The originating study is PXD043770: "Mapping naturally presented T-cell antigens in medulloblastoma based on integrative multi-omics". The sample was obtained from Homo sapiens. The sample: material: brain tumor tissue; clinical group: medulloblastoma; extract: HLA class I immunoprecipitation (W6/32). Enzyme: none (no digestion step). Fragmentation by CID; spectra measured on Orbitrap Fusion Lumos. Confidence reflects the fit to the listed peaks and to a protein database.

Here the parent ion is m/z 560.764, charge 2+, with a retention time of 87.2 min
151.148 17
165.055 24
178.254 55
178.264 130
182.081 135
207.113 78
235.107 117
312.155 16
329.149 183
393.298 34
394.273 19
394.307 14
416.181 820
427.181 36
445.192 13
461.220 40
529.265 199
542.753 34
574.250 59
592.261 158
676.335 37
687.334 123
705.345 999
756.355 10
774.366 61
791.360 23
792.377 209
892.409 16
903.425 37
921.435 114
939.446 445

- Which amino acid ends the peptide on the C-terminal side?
  Tyrosine (Y)

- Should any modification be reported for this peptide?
  No, there is none to report.

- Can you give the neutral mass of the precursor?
  From (m/z − 1.00728) × 2 we get 1119.513 Da.

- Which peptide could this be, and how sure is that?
  EVTDFLSFY - 0.99

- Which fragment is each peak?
  705.345 [b6], 416.181 [y3], 939.446 [b8], 792.377 [b7], 529.265 [y4], 329.149 [y2], 592.261 [b5], 182.081 [y1], 687.334 [b6-H2O], 235.107 [SF internal], 921.435 [b8-H2O], 207.113 [SF-CO internal], 774.366 [b7-H2O], 574.250 [b5-H2O], 676.335 [y5], 427.181 [b4-H2O], 791.360 [y6], 312.155 [b3-H2O], 892.409 [y7], 445.192 [b4]

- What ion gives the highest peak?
  m/z 705.345 is b6: the first 6 residues (EVTDFL), charge 1+.